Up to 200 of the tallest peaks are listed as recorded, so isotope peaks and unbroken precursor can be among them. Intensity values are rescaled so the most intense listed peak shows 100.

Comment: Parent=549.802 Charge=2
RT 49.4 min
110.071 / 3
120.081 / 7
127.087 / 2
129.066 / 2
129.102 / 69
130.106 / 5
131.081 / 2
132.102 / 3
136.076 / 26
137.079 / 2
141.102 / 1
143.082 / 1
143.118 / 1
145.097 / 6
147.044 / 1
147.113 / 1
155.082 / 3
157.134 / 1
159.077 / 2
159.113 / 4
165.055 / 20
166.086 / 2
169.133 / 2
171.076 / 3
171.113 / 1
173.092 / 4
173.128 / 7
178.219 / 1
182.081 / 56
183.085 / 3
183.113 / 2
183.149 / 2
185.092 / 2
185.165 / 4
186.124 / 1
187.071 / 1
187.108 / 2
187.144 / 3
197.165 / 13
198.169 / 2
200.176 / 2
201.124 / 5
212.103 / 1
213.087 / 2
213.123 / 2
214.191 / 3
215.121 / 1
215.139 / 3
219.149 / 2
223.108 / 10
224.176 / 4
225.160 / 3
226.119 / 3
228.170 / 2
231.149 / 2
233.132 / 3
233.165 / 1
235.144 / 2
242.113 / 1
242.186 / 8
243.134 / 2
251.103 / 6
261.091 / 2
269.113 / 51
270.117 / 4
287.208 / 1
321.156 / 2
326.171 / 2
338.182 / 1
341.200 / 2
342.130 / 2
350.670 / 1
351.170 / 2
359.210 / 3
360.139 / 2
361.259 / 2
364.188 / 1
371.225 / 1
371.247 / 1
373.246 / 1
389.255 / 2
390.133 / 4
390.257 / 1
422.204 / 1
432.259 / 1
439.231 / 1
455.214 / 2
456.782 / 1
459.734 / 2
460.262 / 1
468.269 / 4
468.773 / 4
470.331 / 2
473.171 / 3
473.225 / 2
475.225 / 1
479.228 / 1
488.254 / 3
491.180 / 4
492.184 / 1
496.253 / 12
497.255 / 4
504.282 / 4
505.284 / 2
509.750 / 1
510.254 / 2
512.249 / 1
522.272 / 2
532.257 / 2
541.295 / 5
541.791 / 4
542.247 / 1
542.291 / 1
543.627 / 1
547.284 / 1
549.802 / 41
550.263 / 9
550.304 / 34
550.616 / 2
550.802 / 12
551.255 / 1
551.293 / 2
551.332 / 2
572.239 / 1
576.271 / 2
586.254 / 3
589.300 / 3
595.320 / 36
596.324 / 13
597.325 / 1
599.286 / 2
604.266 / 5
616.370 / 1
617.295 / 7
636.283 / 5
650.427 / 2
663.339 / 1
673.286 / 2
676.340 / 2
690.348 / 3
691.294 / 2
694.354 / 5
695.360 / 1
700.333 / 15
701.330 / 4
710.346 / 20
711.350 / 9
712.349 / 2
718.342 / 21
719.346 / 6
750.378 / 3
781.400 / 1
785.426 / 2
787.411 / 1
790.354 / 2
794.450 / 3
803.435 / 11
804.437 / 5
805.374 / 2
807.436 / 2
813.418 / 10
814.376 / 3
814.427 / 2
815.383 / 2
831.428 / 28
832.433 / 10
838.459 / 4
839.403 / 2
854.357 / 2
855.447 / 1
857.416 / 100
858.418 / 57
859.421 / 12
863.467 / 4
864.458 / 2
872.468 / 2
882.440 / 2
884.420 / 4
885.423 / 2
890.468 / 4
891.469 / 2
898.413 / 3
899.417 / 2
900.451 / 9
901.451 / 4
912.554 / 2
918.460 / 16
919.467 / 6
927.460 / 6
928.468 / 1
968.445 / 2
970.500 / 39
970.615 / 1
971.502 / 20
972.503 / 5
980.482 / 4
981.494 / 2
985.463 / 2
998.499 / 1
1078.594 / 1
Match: KIFDVGTRY (prob. 99%)
Mods: none | Molecular formula: C51H79N13O14 | Intensity explained: 46% | Bond coverage: 8 of 8 | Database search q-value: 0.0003 | Protein match: 6-phosphofructo-2-kinase/fructose-2,6-bisphosphatase 1 (PFKFB1, P16118) | Neutral mass: 1097.589 Da | Order not fixed by the main ion series: none
Ion assignments: 120.081 = immonium F, 131.081 = internal GT-CO, 136.076 = immonium Y, 137.079 = immonium Y iso1, 159.077 = internal GT, 182.081 = y1, 183.085 = y1 iso1, 214.191 = a2, 224.176 = b2-H2O, 225.160 = b2-NH3, 242.186 = b2, 321.156 = y2-NH3, 338.182 = y2, 361.259 = a3, 371.247 = b3-H2O, 389.255 = b3, 390.257 = b3 iso1, 422.204 = y3-NH3, 439.231 = y3, 479.228 = y4-NH3, 496.253 = y4, 497.255 = y4 iso1, 504.282 = b4, 505.284 = b4 iso1, 549.802 = parent²⁺, 550.304 = parent²⁺ iso1, 550.802 = parent²⁺ iso2, 595.320 = y5, 596.324 = y5 iso1, 597.325 = y5 iso2, 710.346 = y6, 711.350 = y6 iso1, 712.349 = y6 iso2, 839.403 = y7-H2O, 857.416 = y7, 858.418 = y7 iso1, 859.421 = y7 iso2, 970.500 = y8, 971.502 = y8 iso1, 972.503 = y8 iso2
Further peaks fit a co-eluting peptide: KVMEETLSY, charge 2, m/z 550.27; its peaks: 228.170 = b2, 269.113 = y2, 359.210 = b3, 488.254 = b4, 617.295 = b5, 718.342 = b6, 831.428 = b7, 918.460 = b8

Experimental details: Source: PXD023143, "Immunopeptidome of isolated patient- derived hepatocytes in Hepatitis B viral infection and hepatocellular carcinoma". Source species: Homo sapiens. Protease: none. Acquisition: HCD on Orbitrap Fusion Lumos.